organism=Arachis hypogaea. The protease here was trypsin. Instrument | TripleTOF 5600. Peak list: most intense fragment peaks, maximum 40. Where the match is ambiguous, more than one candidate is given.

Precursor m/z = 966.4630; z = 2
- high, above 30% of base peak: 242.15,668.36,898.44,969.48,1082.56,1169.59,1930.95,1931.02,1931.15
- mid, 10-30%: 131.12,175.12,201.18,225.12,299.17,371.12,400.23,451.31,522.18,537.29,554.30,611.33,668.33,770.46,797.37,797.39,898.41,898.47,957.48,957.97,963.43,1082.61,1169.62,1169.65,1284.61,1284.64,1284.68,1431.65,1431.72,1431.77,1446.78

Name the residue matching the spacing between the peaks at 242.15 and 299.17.
Here the gap is 57.02, a match for glycine (G) with its residue mass of 57.02.

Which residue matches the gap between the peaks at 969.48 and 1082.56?
A gap of 113.08 fits leucine or isoleucine (L/I), residue mass 113.08.

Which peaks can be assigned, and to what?
| m/z | ion |
|---|---|
| 175.12 | y1 +R |
| 400.23 | y3 +PQ |
| 554.30 | y5 +PG |
| 611.33 | y6 +G |
| 797.39 | y8 +EG |
| 898.44 | y9 +T |
| 969.48 | y10 +A |
| 1082.56 | y11 +L |
| 1169.59 | y12 +S |
| 1284.61 | y13 +D |
| 242.15 | b2 +LQ |
| 299.17 | b3 +G |
| 963.43 | b9 |
| 537.29 | y5-NH3 |
| 225.12 | b2-NH3 |

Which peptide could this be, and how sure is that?
LQGSDFDSLATEGGPGPQR
How sure: 99%
Other contenders: none

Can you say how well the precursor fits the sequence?
m/z (calc) = 966.4583; error = +4.8 ppm.

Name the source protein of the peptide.
RRM domain-containing protein (Ahy_A05g024753, A0A445D6I7), residues 75 to 93.

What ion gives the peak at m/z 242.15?
The peak at m/z 242.15 is b2: the first 2 residues (LQ), charge 1+.

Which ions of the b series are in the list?
b2, b3 and b9.